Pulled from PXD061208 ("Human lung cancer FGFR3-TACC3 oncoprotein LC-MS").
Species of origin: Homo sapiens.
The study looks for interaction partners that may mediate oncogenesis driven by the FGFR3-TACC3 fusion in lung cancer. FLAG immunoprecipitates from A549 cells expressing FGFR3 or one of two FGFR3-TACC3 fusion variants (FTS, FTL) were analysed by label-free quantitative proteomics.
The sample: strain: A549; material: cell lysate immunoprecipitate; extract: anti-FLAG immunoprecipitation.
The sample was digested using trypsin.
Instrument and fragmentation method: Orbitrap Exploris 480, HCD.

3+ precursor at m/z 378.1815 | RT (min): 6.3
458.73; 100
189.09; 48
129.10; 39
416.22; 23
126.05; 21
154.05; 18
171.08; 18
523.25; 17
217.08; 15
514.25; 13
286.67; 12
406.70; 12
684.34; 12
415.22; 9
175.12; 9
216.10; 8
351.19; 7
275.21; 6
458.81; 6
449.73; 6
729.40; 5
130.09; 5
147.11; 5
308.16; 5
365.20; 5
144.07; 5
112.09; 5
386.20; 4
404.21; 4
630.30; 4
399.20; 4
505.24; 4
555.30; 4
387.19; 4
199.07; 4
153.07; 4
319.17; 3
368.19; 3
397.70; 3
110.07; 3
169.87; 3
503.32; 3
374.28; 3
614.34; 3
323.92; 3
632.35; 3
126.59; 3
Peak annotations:
y1 +R: 175.12
y3 +GS: 319.17
y4 +P: 416.22
y5^2+ +R: 286.67
y6^2+ +E: 351.19
y7^2+ +Q: 415.22
y8^2+ +S: 458.73
y9^2+ +E: 523.25
b2 +SE: 217.08
y4-17: 399.20
y5-17: 555.30
y6-17: 684.34
y7-17^2+: 406.70
y8-18^2+: 449.73
y9-18^2+: 514.25
b2-18: 199.07
a2: 189.09
internal SQ: 216.10
immonium R-17: 112.09
First choice: SESQERPGSR
Confidence: confident
Molecular formula: C43H73N17O19
Calculated monoisotopic mass: 1131.5269 Da
Mass error: -3.7 ppm
Protein match: La-related protein 1B (LARP1B, Q659C4)
Position in protein: 88-97
Protein's organism: Homo sapiens
Precursor neutral mass: 1131.523 Da